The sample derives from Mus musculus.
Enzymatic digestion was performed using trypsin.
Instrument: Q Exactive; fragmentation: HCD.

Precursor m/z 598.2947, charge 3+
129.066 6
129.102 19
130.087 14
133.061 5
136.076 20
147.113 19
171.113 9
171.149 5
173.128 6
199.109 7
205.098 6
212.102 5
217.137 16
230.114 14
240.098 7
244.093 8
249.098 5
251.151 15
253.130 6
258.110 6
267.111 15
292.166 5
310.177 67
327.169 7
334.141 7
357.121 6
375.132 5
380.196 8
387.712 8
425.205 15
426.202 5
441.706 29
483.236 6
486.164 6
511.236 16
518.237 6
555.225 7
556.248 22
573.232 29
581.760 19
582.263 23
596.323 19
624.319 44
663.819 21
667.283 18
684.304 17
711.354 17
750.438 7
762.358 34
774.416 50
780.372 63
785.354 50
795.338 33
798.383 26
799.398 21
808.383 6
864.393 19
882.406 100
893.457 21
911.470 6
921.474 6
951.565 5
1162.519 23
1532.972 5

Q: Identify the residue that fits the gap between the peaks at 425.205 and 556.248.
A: Gap 131.043: methionine (M), residue mass 131.040.

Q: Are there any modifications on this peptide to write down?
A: No.

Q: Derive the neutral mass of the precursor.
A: Taking the proton mass 1.00728 off the m/z and then multiplying by 3 gives 1791.862 Da.

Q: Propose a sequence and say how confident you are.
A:
  MLEHLSSLPTQMDYK: 99%

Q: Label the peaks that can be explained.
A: 129.102 = y1-H2O, 130.087 = y1-NH3, 136.076 = immonium Y, 147.113 = y1, 171.113 = internal-PT-CO, 199.109 = internal-PT, 212.102 = internal-TQ-H2O, 217.137 = a2, 230.114 = internal-TQ, 249.098 = internal-EH-H2O, 251.151 = internal-HL, 267.111 = internal-EH, 292.166 = y2-H2O, 310.177 = y2, 327.169 = internal-PTQ, 334.141 = y5-NH3++, 375.132 = internal-QMD, 380.196 = internal-LEH, 425.205 = y3, 441.706 = y7++, 483.236 = a4, 511.236 = b4, 556.248 = y4, 573.232 = internal-PTQMD, 596.323 = a5, 624.319 = b5, 667.283 = y5-NH3, 684.304 = y5, 711.354 = b6, 780.372 = b7-H2O, 785.354 = y6, 798.383 = b7, 864.393 = y7-H2O, 882.406 = y7, 893.457 = b8-H2O, 911.470 = b8

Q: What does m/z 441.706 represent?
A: Ion y7++ is the peak at m/z 441.706: the last 7 residues (PTQMDYK), charge 2+.